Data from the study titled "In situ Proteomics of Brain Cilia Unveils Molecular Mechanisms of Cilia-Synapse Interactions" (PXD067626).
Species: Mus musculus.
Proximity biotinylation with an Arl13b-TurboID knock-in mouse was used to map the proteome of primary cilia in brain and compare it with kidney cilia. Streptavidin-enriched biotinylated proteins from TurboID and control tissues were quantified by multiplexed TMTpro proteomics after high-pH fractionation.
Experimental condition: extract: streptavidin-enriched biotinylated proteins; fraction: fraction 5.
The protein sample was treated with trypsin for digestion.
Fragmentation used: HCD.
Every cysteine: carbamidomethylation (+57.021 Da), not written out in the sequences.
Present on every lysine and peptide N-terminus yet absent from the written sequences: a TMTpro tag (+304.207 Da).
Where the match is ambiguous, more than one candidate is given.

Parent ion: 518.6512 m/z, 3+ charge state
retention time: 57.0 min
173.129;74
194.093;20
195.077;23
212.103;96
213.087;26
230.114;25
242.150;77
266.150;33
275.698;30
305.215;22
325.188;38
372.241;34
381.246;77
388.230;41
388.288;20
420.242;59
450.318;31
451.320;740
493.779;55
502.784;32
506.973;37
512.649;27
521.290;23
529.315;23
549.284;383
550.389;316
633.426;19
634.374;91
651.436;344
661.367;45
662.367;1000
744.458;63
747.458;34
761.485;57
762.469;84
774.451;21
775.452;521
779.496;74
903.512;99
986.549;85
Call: DEILQTVK (secure)
Molecular formula: C57[13C]14H122N12[15N]4O21
Monoisotopic mass: 1552.9322 Da
Cleavages seen: 7 of 7
Source protein: E3 ubiquitin-protein ligase LRSAM1 (Lrsam1, Q80ZI6)
Position in protein: 293-300
Organism: Mus musculus
Stretches of unproven order: none
Fragment ions:
662.37,b3
451.32,y1
775.45,b4
549.28,b2
651.44,y3
550.39,y2
903.51,b5
212.10,internal-QT-H2O
634.37,a3
986.55,b6-H2O
762.47,y4-NH3
242.15,internal-LQ
381.25,y4-H2O(2+)
779.50,y4
420.24,b1
761.49,y4-H2O
747.46,a4
275.70,y2(2+)
512.65,p-H2O(3+)
230.11,internal-QT
521.29,a2
305.22,tag ion
633.43,y3-H2O